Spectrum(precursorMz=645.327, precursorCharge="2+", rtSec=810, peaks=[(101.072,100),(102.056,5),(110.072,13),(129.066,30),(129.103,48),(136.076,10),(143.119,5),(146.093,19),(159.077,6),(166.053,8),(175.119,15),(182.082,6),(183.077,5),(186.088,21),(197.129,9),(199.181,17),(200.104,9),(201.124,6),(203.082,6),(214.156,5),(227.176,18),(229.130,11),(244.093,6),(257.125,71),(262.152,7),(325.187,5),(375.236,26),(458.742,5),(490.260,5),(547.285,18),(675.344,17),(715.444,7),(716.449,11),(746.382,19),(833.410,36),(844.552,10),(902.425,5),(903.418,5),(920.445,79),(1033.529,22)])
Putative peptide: AGQLSSAQGDLSR (0.99)
Modifications: none
Formula: C51H88N18O21
Calculated mass: 1288.6371 Da
Cleavages seen: 11 of 12
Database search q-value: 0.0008
Precursor neutral mass: 1288.639 Da
Specificity: one end was not made by the enzyme
Residues whose order the peaks leave open: A1-G2
Peak labels:
101.072	a(2)
129.066	b(2)
159.077	int(SA)
175.119	y(1)
186.088	int(GQ)
200.104	int(AQ)
201.124	int(LS)
229.130	a(3)
257.125	b(3)
262.152	y(2)
375.236	y(3)
490.260	y(4)
547.285	y(5)
675.344	y(6)
746.382	y(7)
833.410	y(8)
903.418	y(9)-NH3
920.445	y(9)
1033.529	y(10)

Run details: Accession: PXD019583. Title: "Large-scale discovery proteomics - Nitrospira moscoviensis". This one is from Nitrospira moscoviensis. Sample conditions: strain: M-1; genome: NZ_CP011801.1; material: cells; medium: NOB mineral salts medium with nitrite; setting: membrane bioreactor, steady state; extract: membrane protein fraction (DDM solubilised). Digest: chymotrypsin. The measurements were made on Q Exactive.